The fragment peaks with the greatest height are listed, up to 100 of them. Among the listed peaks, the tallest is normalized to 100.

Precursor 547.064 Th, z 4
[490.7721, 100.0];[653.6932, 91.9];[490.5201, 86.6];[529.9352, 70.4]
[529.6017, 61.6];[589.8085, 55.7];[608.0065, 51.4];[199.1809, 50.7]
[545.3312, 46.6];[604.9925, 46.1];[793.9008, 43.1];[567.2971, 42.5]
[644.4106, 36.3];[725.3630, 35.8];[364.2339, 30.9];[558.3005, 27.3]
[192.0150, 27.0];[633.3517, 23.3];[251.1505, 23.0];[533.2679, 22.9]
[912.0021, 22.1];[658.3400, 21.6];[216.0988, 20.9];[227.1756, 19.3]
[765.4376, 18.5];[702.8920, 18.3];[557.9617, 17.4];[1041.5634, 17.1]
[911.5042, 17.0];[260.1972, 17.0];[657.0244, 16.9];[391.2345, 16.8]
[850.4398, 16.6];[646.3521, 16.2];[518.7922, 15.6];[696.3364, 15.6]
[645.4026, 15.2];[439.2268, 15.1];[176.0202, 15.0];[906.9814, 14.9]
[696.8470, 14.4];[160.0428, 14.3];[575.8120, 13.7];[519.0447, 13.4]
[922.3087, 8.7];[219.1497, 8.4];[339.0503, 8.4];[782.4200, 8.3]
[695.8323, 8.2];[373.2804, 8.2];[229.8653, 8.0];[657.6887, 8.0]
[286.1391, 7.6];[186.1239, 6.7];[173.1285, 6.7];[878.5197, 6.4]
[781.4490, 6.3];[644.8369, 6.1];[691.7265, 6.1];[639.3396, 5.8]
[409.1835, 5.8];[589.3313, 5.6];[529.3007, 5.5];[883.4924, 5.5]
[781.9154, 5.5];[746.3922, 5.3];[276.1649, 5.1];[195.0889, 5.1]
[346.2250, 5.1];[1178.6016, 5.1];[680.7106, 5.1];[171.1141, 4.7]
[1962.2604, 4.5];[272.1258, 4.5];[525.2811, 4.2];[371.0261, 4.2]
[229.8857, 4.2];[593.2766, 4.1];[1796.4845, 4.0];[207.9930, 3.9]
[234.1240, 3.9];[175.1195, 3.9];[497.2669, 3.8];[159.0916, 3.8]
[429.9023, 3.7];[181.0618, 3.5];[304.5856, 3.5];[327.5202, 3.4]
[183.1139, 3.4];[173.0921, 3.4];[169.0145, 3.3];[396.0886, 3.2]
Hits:
#1 ILHGGMIDRQGLLHVGDIIK - 90%
Modifications: none
Chemical formula: C97H165N29O26S
Intensity explained: 48%
Cleavages seen: 10 of 19
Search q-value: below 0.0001
Source protein: Protein PALS2 (Pals2, Q9JLB0)
Location: 156-175
Species: Mus musculus
Residues whose order the peaks leave open: G4-R9, Q10-G11, H14-V15, G16-D17, I19-K20
Ion assignments: 199.1809 [a2]; 227.1756 [b2]; 260.1972 [y2]; 272.1258 [internal VGD]; 286.1391 [internal GDI]; 346.2250 [b3-18]; 364.2339 [b3]; 373.2804 [y3]; 391.2345 [y7^2]; 409.1835 [internal HVGD]; 490.5201 [y18^4]; 490.7721 [y18^4 isotope]; 497.2669 [b9^2]; 518.7922 [y19^4]; 519.0447 [y19^4 isotope]; 545.3312 [y5]; 589.8085 [b11^2]; 604.9925 [b17^3]; 608.0065 [y17^3]; 646.3521 [b12^2]; 653.6932 [y18^3]; 702.8920 [b13^2]; 781.4490 [y7]; 906.9814 [b17^2]; 911.5042 [y17^2]; 912.0021 [y17^2 isotope]; 1178.6016 [b11]

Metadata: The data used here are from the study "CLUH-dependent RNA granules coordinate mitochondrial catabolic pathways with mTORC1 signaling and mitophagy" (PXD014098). The sample was taken from Mus musculus. Proteins extracted in 4% SDS, acetone precipitated, reduced/alkylated, LysC/trypsin digested, SDB-RPS StageTip desalted; Easy nLC 1000 with 50 cm C18 column, 240 min gradient, Q Exactive Plus DDA top10 HCD; MaxQuant LFQ. Sample conditions: material: primary hepatocytes; genotype: liver-specific Cluh knockout. Protease used: trypsin. Fragment ions were generated by HCD.